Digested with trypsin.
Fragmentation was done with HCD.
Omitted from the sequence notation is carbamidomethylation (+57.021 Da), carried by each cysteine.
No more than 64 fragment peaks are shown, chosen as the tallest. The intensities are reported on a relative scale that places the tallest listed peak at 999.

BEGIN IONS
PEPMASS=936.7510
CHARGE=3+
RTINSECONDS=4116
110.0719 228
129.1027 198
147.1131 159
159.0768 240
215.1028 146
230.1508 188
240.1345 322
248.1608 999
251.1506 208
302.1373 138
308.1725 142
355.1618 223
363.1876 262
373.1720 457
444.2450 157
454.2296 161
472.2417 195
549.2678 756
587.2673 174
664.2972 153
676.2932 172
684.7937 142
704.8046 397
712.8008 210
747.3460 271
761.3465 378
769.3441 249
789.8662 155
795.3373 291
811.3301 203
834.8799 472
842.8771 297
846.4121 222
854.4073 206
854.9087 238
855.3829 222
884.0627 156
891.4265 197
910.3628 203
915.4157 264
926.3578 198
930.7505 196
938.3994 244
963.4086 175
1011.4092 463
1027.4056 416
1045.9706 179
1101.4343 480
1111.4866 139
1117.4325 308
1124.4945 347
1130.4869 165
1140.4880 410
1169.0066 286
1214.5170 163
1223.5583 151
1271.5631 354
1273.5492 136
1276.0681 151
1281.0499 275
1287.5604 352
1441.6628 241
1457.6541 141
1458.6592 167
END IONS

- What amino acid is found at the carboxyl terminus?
  Residue: lysine (K).

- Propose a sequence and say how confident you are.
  {"ASVDVDMHMDLHGLFITDM(ox)DWDTK": "99%"}

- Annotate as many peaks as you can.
  110.0719: imm(H); 129.1027: y1-H2O; 147.1131: y1; 159.0768: b2; 215.1028: internal VD; 230.1508: a3; 240.1345: b3-H2O; 248.1608: y2; 251.1506: internal LH; 302.1373: internal SVD; 308.1725: internal LHG; 355.1618: b4-H2O; 363.1876: y3; 373.1720: b4; 444.2450: a5; 454.2296: b5-H2O; 472.2417: b5; 549.2678: y4; 587.2673: b6; 664.2972: y5; 676.2932: b12²⁺; 704.8046: b13²⁺; 761.3465: b14²⁺; 811.3301: y6; 834.8799: b15²⁺; 854.4073: y14²⁺; 854.9087: y14²⁺ isotope; 884.0627: y22³⁺; 891.4265: b16²⁺; 915.4157: parent-CH4SO³⁺; 926.3578: y7; 930.7505: parent-H2O³⁺; 963.4086: y8-CH4SO; 1027.4056: y8; 1045.9706: y17²⁺; 1101.4343: b10; 1111.4866: y18²⁺; 1130.4869: b20²⁺; 1140.4880: y9; 1169.0066: y19²⁺; 1214.5170: b11; 1223.5583: y10-CH4SO; 1281.0499: b22²⁺; 1287.5604: y10; 1457.6541: y12; 1458.6592: y12 isotope